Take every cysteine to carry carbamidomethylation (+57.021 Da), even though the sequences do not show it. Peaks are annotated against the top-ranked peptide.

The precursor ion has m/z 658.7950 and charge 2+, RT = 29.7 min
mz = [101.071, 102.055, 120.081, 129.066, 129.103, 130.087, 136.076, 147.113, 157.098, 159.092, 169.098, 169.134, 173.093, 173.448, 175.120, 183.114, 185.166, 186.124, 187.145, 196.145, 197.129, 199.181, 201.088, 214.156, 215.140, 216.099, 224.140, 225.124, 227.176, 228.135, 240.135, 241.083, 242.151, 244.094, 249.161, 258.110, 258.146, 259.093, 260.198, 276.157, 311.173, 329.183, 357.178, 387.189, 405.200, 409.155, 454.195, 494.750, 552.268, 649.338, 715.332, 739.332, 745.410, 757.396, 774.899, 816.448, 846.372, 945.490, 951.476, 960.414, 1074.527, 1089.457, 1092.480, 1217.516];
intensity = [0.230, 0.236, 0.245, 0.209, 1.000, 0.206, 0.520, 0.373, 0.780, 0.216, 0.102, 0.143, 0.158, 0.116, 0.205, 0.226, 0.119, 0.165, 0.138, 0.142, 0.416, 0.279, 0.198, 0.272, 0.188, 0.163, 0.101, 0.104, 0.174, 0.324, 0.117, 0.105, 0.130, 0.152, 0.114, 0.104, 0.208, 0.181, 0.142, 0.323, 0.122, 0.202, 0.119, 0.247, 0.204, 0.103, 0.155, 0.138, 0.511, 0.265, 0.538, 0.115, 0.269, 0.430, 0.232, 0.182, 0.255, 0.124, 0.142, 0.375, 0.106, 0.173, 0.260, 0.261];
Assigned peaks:
ion	m/z
int. GA-CO	101.071
immonium E	102.055
immonium F	120.081
int. GA	129.066
a2	129.103
y1-NH3	130.087
immonium Y	136.076
y1	147.113
b2	157.098
int. AE-CO	173.093
int. AE	201.088
int. EN-CO	216.099
b3	228.135
int. EE-H2O	241.083
int. EN	244.094
int. GAE	258.110
y2-H2O	258.146
int. EE	259.093
y2	276.157
a4	329.183
b4	357.178
y3-H2O	387.189
y3	405.200
int. NMY	409.155
b5-NH3	454.195
y4	552.268
y5	715.332
y6	846.372
y7	960.414
y8	1089.457
y10	1217.516
Possible sequences:
1) VGAENMYFEEK (almost certain, 99%)
Elemental formula: C58H85N13O20S
Precursor mass error: -0.0 ppm
Cleavages seen: 10 of 10
Measured neutral mass: 1315.575 Da
Cleavage: one end was not made by the enzyme

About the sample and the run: Proteins were digested with trypsin. Fragmentation was carried out by HCD, with Orbitrap Fusion Lumos as the instrument.